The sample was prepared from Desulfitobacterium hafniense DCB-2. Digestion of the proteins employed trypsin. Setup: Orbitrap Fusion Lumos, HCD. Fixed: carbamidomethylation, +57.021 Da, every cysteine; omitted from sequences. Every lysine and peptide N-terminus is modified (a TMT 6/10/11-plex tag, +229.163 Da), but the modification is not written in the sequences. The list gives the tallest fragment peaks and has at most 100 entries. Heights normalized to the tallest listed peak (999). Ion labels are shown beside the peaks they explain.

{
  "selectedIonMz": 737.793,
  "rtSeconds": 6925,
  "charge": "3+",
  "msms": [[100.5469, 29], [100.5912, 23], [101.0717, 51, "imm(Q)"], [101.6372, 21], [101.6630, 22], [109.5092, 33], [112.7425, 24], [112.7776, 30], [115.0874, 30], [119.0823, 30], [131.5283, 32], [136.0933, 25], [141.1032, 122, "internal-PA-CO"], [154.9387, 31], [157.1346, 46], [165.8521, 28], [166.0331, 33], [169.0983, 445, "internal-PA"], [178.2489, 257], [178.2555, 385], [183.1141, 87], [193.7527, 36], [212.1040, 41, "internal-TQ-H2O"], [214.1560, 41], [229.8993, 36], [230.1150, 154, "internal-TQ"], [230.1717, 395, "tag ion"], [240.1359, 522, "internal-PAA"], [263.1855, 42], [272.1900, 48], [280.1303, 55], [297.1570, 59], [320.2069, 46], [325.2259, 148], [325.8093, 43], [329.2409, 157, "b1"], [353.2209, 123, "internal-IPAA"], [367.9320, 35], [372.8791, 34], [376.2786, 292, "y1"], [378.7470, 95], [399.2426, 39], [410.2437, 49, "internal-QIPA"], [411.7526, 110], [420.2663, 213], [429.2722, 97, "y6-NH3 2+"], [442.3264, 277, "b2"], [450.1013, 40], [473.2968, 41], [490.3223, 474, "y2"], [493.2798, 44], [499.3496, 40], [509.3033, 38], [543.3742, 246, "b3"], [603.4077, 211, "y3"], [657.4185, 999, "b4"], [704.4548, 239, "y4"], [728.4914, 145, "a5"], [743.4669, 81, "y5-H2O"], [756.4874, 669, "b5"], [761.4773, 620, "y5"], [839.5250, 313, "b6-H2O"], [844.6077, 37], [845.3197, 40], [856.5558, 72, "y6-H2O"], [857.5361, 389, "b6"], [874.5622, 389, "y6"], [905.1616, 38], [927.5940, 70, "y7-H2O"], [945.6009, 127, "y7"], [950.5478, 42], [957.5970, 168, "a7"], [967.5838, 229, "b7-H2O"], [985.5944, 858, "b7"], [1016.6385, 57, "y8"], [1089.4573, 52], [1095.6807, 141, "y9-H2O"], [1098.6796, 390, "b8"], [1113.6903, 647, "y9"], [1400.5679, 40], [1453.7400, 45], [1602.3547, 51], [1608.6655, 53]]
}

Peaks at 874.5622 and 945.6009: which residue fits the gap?
The spacing comes out at 71.0387. That corresponds to alanine (A), residue mass 71.0371.

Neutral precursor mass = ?
The neutral mass is 2210.357 Da, from (m/z − 1.00728) × 3.

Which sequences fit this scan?
VLTNVTQIPAALGTLNK
Chance of being right: 0.99

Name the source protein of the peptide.
Phage-like element pbsx protein XkdK (Dhaf_4803, B8FZ46), residues 42 to 58.

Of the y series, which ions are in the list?
y1, y2, y3, y4, y5, y6, y7, y8 and y9.

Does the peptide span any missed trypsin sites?
None.